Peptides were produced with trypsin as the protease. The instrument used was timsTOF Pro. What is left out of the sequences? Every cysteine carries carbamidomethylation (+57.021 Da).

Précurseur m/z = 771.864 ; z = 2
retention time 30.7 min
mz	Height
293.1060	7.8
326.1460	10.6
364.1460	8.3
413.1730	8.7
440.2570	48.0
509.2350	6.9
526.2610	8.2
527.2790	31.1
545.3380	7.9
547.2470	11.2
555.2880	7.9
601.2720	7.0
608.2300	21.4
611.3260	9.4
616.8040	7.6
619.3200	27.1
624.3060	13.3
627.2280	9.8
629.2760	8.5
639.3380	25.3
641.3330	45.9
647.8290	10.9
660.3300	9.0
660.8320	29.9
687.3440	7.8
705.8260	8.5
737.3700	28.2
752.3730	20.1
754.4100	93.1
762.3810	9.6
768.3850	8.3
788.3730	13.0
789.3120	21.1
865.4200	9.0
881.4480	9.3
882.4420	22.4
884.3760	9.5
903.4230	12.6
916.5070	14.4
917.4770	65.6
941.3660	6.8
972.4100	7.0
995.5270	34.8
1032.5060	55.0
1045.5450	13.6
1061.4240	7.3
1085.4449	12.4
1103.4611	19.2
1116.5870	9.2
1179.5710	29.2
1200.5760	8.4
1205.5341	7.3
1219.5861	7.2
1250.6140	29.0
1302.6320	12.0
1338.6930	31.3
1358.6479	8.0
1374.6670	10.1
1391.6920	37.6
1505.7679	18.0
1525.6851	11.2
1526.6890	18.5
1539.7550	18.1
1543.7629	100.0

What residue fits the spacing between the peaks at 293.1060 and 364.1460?
For a gap of 71.0400, the match is alanine (A), with residue mass 71.0371.

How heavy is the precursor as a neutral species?
1541.713 Da, calculated as (m/z − 1.00728) × 2.

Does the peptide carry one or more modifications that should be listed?
No modification to report.

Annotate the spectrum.
440.2570 [y4] | 641.3330 [y6] | 754.4100 [y7] | 917.4770 [y8] | 1032.5060 [y9] | 1179.5710 [y10] | 1250.6140 [y11] | 293.1060 [b2] | 364.1460 [b3] | 789.3120 [b6] | 1103.4611 [b9] | 624.3060 [y6-NH3] | 616.8040 [y11-H2O++] | 608.2300 [b5-H2O] | 884.3760 [b7-H2O] | 1085.4449 [b9-H2O]

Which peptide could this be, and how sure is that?
EYAFDYLNSPPAR, probability 99%

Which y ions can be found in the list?
y4, y6, y7, y8, y9, y10 and y11.

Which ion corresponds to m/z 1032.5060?
The annotation at m/z 1032.5060 is y9, which stands for the last 9 residues (DYLNSPPAR), charge 1+.

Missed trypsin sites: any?
No, none.